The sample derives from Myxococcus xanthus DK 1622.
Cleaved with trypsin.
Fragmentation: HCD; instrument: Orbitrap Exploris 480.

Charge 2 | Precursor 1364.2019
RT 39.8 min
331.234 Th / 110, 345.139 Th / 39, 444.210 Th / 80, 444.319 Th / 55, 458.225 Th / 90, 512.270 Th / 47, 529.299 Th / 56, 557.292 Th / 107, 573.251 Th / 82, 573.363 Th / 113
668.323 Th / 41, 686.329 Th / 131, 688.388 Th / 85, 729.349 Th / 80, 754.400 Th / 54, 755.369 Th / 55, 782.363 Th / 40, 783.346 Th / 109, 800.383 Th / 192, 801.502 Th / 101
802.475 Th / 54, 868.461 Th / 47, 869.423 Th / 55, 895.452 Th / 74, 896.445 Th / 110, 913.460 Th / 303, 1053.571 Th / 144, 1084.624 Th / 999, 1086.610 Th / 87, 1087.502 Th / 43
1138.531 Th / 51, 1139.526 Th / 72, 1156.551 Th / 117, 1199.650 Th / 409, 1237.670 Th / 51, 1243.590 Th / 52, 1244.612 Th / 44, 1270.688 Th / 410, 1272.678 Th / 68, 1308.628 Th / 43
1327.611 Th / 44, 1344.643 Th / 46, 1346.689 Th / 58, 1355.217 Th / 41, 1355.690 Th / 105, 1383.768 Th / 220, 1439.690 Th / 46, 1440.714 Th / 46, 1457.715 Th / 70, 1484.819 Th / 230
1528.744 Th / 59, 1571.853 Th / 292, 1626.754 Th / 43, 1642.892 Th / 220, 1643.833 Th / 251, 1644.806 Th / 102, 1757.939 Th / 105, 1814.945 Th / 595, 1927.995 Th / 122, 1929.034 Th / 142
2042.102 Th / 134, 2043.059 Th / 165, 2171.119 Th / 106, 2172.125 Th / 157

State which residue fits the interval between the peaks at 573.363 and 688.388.
Delta = 115.025; match: aspartate (D) (residue mass 115.027).

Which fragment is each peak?
mz,ion
331.234,y3 +LAK
444.319,y4 +L
573.363,y5 +E
688.388,y6 +D
1084.624,y10
1199.650,y11 +D
1270.688,y12 +A
1383.768,y13 +L
1484.819,y14 +T
1571.853,y15 +S
1642.892,y16 +A
1757.939,y17 +D
1814.945,y18 +G
2171.119,y21 +ENL
458.225,b5
557.292,b6 +V
686.329,b7 +E
800.383,b8 +N
913.460,b9 +L
1156.551,b12 +GDA
1243.590,b13 +S
1344.643,b14 +T
1457.715,b15 +L
1528.744,b16 +A
668.323,b7-H2O
782.363,b8-H2O
783.346,b8-NH3
895.452,b9-H2O
896.445,b9-NH3
1138.531,b12-H2O
1139.526,b12-NH3
1327.611,b14-NH3
1439.690,b15-H2O
1626.754,b17-NH3
529.299,a6
1355.690,p-NH3++
345.139,int(ASGE)
512.270,int(PSVLD)
2172.125,y21 13C

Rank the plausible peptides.
1) IASGEVENLGDASTLADPSVLDELLAK 99%

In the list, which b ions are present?
b5, b6, b7, b8, b9, b12, b13, b14, b15 and b16.

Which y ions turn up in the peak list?
y3, y4, y5, y6, y10, y11, y12, y13, y14, y15, y16, y17, y18 and y21.

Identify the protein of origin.
Acetyl-coenzyme A synthetase (acsA, Q1D030), residues 620 to 646.

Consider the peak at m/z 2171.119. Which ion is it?
m/z 2171.119 corresponds to y21, i.e. the last 21 residues (ENLGDASTLADPSVLDELLAK), charge 1+.